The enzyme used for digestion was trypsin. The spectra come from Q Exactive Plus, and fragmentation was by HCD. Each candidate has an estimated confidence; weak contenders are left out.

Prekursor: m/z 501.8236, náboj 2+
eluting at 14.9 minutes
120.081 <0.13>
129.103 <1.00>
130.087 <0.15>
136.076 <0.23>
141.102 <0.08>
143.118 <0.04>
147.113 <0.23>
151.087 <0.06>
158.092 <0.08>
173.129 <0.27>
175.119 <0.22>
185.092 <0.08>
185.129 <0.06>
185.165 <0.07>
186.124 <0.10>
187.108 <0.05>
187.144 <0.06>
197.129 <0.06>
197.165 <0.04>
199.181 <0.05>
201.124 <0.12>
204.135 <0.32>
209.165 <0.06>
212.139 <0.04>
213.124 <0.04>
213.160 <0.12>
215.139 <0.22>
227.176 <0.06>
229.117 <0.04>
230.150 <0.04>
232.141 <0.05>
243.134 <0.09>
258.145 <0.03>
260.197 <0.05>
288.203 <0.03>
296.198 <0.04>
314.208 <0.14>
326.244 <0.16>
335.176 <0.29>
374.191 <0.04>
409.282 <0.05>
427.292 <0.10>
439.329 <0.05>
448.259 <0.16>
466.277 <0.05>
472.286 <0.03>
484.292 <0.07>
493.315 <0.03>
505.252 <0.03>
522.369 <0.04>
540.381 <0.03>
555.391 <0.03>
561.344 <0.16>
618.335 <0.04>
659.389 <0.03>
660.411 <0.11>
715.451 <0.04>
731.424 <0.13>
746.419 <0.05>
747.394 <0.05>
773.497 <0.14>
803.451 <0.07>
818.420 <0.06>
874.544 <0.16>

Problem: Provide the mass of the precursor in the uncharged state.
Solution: 1001.633 Da [(m/z − 1.00728) × 2].

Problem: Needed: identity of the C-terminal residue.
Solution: K, lysine.

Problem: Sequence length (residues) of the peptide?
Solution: It contains 9 residues.

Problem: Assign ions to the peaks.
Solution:
y1 +K: 147.113
y2 +G: 204.135
y3 +M: 335.176
y4 +L: 448.259
y5 +L: 561.344
y6 +V: 660.411
y7 +L: 773.497
y8 +T: 874.544
b2 +KT: 230.150
b5 +LVL: 555.391
y1-H2O: 129.103
y1-NH3: 130.087
y2-H2O: 186.124
y2-NH3: 187.108
b2-H2O: 212.139
b2-NH3: 213.124
p-NH3 2+: 493.315
int TLV-H2O: 296.198
int TLV: 314.208
int LVL: 326.244
int TLVL: 427.292
int LVLL: 439.329

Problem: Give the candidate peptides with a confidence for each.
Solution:
1. KTLVLLMGK 99%